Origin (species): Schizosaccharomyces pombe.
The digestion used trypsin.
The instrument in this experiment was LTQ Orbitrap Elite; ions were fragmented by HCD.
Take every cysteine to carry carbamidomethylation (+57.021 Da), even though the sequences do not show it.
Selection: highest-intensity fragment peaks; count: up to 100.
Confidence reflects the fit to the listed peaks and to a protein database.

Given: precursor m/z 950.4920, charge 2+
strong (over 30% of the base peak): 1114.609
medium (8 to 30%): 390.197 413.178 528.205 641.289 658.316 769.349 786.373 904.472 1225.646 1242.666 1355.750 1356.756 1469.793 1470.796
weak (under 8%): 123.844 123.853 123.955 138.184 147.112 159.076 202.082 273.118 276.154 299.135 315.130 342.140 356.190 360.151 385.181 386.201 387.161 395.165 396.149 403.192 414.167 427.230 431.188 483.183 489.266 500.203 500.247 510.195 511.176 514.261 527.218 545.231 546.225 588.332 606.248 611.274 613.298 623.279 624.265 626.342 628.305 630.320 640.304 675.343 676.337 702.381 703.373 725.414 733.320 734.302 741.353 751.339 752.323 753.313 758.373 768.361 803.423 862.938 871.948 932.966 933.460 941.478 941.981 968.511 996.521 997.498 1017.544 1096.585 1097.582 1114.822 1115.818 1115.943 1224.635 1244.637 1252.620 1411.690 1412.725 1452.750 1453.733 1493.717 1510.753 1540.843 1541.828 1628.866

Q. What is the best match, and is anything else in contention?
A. SANSANLQPITTNVVNEK
Assignment confidence: confident, 99%

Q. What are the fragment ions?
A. 147.112 = y1, 159.076 = b2, 202.082 = int NS, 273.118 = b3, 276.154 = y2, 342.140 = b4-H2O, 356.190 = int NLQ, 360.151 = b4, 386.201 = int SANL, 387.161 = int NSAN, 390.197 = y3, 403.192 = a5, 413.178 = b5-H2O, 427.230 = int ANLQ, 431.188 = b5, 489.266 = y4, 527.218 = b6-H2O, 528.205 = b6-NH3, 545.231 = b6, 588.332 = y5, 630.320 = a7, 640.304 = b7-H2O, 641.289 = b7-NH3, 658.316 = b7, 702.381 = y6, 758.373 = a8, 768.361 = b8-H2O, 769.349 = b8-NH3, 786.373 = b8, 803.423 = y7, 862.938 = y16-NH3(2+), 904.472 = y8, 941.478 = parent-H2O(2+), 941.981 = parent-NH3(2+), 1097.582 = y10-NH3, 1114.609 = y10, 1225.646 = y11-NH3, 1242.666 = y11, 1355.750 = y12, 1356.756 = y12 iso1, 1469.793 = y13, 1470.796 = y13 iso1, 1540.843 = y14

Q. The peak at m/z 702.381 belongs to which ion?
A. The signal at m/z 702.381 corresponds to y6, namely the last 6 residues (NVVNEK), charge 1+.

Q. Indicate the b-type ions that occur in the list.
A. b2, b3, b4, b5, b6, b7 and b8.

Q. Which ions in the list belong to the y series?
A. y1, y2, y3, y4, y5, y6, y7, y8, y10, y11, y12, y13 and y14.

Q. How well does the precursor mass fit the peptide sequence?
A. theoretical_mz=950.4922; error=-0.2 ppm.